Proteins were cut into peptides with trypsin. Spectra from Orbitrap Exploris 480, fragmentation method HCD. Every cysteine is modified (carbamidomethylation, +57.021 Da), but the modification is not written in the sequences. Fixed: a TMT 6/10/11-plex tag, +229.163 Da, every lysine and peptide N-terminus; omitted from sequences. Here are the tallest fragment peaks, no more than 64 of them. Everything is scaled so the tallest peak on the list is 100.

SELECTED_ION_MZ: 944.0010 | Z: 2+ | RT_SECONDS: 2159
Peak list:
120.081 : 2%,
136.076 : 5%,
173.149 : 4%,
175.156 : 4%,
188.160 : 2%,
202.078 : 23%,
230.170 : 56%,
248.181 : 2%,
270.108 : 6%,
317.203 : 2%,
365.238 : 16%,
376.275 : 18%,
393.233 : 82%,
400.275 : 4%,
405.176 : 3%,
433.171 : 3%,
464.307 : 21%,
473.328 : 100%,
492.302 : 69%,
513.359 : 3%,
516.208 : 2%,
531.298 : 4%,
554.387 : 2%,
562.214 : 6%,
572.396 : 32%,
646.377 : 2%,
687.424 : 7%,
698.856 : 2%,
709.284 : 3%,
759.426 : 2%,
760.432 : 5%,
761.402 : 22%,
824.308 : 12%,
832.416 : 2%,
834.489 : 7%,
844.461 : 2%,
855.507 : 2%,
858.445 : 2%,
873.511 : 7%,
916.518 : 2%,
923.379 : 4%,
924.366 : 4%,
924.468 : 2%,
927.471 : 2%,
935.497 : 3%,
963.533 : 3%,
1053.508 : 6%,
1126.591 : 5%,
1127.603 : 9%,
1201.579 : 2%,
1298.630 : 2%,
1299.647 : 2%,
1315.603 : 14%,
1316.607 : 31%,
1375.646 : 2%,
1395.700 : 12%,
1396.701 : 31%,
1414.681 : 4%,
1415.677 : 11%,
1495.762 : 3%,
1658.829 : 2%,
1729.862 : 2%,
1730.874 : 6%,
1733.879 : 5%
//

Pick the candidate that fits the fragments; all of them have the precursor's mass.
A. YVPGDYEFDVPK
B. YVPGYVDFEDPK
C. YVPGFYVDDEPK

A, which is YVPGDYEFDVPK. Counting the matched b and y ions gives 16 for A, 9 for B and 9 for C.

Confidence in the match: 0.99
Matched peaks:
mz,ion
473.33,y_2
393.23,b_1
492.30,b_2
230.17,tag ion
572.40,y_3
761.40,b_5
464.31,a_2
376.28,y_1
365.24,a_1
1315.60,b_9
1395.70,y_10
687.42,y_4
834.49,y_5
270.11,int PGD
562.21,int PGDYE
1053.51,b_7
136.08,imm(Y)
1126.59,y_7
1414.68,b_10
433.17,int PGDY
709.28,int PGDYEF
963.53,y_6
120.08,imm(F)
924.47,b_6
554.39,y_3-H2O
646.38,b_4